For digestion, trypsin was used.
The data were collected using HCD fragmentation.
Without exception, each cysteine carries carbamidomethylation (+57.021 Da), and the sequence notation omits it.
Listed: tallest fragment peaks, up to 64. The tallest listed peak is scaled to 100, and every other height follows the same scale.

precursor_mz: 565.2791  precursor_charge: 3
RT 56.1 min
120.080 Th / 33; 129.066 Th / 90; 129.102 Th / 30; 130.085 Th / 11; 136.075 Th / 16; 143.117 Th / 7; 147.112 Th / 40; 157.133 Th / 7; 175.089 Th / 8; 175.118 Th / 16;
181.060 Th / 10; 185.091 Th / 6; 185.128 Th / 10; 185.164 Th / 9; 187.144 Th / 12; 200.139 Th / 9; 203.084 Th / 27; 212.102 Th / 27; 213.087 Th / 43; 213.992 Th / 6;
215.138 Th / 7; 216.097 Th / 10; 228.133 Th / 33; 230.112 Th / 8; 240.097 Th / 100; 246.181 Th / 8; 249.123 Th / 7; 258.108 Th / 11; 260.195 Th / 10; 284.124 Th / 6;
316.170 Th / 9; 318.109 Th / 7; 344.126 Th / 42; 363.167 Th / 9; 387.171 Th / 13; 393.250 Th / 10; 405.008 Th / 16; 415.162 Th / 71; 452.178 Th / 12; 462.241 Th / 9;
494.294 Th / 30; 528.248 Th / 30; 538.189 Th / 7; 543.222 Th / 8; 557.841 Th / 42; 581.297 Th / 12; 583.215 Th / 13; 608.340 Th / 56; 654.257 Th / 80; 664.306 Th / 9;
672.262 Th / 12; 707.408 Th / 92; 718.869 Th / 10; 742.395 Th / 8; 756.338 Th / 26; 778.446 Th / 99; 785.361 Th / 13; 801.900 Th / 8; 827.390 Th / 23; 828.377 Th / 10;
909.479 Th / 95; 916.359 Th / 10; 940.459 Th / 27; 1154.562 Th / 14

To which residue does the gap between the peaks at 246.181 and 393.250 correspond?
The separation is 147.069, consistent with phenylalanine (F) at residue mass 147.068.

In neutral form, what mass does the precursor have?
Mass (neutral) 1692.815 Da, computed as (m/z − 1.00728) × 3.

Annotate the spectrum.
147.112 [y1 +K], 246.181 [y2 +V], 393.250 [y3 +F], 494.294 [y4 +T], 608.340 [y5 +N], 707.408 [y6 +V], 778.446 [y7 +A], 909.479 [y8 +M], 718.869 [y13 2+], 258.108 [b2 +[Acetyl]-SQ], 672.262 [b6], 785.361 [b7 +I], 129.102 [y1-H2O], 130.085 [y1-NH3], 240.097 [b2-H2O], 452.178 [b4-H2O], 583.215 [b5-H2O], 654.257 [b6-H2O], 230.112 [a2], 157.133 [internal AI-CO], 175.089 [internal MA-CO], 185.091 [internal PD-CO], 185.128 [internal AI], 203.084 [internal MA], 213.087 [internal PD], 216.097 [internal NT], 249.123 [internal TF], 316.170 [internal MAI], 318.109 [internal DMA], 344.126 [internal PDM], 363.167 [internal NTF], 415.162 [internal PDMA], 528.248 [internal PDMAI], 120.080 [imm(F)]

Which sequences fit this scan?
[Acetyl]-SQPDMAIMAVNTFVK
P(correct): 0.99

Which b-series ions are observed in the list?
b2, b6 and b7.

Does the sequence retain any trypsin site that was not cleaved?
It has none.

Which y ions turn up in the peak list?
y1, y2, y3, y4, y5, y6, y7, y8 and y13.